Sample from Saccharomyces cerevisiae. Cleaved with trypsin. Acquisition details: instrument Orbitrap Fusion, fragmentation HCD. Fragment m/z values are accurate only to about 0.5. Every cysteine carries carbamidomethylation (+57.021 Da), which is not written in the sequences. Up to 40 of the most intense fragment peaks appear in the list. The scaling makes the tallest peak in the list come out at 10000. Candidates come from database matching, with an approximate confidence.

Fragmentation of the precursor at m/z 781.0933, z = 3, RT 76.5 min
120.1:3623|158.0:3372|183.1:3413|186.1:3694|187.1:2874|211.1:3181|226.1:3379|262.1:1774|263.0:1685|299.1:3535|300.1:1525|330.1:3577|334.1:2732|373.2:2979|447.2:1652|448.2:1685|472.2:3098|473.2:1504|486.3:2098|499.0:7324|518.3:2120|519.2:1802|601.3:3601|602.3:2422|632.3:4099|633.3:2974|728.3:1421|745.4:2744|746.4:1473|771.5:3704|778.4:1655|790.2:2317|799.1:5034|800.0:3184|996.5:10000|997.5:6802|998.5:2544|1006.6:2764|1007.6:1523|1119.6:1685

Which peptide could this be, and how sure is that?
1. NAIDFAIPLFNEPQTALLFAK[Label:13C(6)15N(2)] | secure

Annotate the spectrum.
immonium F = 120.1, a2 = 158.0, b2 = 186.1, y2 = 226.1, b3 = 299.1, y3 = 373.2, y4 = 486.3, y9(2+) = 499.0, b6 = 632.3, b7-17 = 728.3, b7 = 745.4, b7 isotope = 746.4, y7 = 771.5, y14(2+) = 799.1, y9 = 996.5, y9 isotope = 997.5

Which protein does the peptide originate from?
Carbamoyl phosphate synthase arginine-specific large chain (CPA2, P03965), residues 1062 to 1082.

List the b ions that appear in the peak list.
b2, b3, b6 and b7.